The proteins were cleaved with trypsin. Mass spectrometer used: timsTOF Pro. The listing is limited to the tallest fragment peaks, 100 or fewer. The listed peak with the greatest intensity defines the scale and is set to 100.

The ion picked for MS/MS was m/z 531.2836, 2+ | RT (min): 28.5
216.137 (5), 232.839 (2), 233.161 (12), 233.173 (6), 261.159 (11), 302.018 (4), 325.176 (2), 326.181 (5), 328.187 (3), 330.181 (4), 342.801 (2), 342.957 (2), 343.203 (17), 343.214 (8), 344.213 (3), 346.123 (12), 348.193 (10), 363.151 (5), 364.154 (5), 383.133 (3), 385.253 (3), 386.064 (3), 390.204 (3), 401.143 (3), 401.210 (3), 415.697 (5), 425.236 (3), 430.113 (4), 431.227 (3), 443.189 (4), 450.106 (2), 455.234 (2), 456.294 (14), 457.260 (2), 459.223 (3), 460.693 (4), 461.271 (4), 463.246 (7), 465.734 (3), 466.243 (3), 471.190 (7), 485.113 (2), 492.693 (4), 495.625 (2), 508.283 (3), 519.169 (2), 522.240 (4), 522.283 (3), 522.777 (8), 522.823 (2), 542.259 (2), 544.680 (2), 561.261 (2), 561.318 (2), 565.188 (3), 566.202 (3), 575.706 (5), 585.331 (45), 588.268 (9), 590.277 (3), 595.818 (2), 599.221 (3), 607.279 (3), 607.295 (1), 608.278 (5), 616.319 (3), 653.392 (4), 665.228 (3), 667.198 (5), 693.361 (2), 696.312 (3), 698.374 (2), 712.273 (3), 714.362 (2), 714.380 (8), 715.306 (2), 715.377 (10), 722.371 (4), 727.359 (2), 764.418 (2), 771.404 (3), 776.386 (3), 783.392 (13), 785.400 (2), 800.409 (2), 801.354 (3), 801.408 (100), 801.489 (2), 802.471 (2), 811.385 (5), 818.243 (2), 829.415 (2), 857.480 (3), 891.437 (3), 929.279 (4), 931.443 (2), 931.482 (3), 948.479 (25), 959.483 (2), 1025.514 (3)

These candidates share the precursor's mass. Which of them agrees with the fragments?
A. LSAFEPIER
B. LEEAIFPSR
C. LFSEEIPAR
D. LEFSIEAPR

Answer: C (LFSEEIPAR).

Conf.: very high
Ion assignments: [(801.41, "y_7+"), (585.33, "y_5+"), (948.48, "y_8+"), (456.29, "y_4+"), (783.39, "y_7-H2O+"), (346.12, "internal SEE"), (261.16, "b_2+"), (348.19, "b_3+"), (588.27, "b_5-H2O+"), (522.78, "prec-NH3++"), (343.21, "y_3+"), (714.38, "y_6+"), (326.18, "y_3-NH3+"), (364.15, "internal FSE"), (330.18, "b_3-H2O+"), (401.21, "y_7++"), (522.28, "prec-H2O++"), (465.73, "y_8-H2O++"), (459.22, "b_4-H2O+")]